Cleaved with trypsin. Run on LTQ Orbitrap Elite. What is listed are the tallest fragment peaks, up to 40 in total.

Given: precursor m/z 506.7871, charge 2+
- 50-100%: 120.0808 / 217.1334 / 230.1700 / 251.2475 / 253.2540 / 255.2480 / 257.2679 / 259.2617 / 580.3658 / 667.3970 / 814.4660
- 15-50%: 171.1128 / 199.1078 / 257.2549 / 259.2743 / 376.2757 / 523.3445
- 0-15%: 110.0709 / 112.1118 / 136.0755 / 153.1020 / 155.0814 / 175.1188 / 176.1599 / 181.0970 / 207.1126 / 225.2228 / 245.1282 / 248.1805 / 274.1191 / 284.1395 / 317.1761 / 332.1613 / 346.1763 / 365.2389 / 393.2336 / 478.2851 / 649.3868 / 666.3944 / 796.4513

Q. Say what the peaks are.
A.
376.28 → y1
523.34 → y2
580.37 → y3
667.40 → y4
814.47 → y5
199.11 → b2
346.18 → b3
649.39 → y4-H2O
796.45 → y5-H2O
181.10 → b2-H2O
171.11 → a2
217.13 → PF-CO internal
245.13 → PF internal
332.16 → PFS internal
120.08 → immonium F
230.17 → intact tag

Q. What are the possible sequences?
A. TPFSGFK[TMT6plex] - high, 98%